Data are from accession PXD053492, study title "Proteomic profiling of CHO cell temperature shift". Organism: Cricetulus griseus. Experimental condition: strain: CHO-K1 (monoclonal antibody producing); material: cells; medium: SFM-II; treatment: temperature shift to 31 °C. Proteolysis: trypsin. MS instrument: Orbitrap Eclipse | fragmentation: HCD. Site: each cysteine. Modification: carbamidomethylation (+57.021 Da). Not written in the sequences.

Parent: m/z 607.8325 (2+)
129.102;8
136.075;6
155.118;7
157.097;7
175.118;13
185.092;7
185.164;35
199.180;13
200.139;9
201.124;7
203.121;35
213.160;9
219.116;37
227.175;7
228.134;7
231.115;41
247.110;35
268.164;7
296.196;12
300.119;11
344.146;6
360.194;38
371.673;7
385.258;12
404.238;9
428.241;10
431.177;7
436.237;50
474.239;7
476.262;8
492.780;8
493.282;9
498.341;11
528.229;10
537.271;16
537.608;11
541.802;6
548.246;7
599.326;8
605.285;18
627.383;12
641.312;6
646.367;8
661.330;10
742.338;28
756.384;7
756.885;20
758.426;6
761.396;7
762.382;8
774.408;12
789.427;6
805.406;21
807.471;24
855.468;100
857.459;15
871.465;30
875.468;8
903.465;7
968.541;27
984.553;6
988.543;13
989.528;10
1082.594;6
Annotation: y1 +R 175.12, y3 +PI 385.26, y4 +L 498.34, y5 +E 627.38, y6 +M[+15.9949] 774.41, y7 +P 871.47, y7++ 436.24, y8 +L 984.55, y8++ 492.78, b2 +MV 231.12, y7-CH4SO 807.47, y7-CH4SO++ 404.24, a2 203.12, prec-NH3++ 599.33, y8++ iso1 493.28
Candidate: MVLPM[+15.9949]ELPIR
Conf.: more likely than not
Alternatives: M[+15.9949]VLPMELPIR (less likely)
Localization is not certain.
Protein: Cytochrome c oxidase subunit 2 (COX2, Q8WBA9); Protein's organism: Cricetulus griseus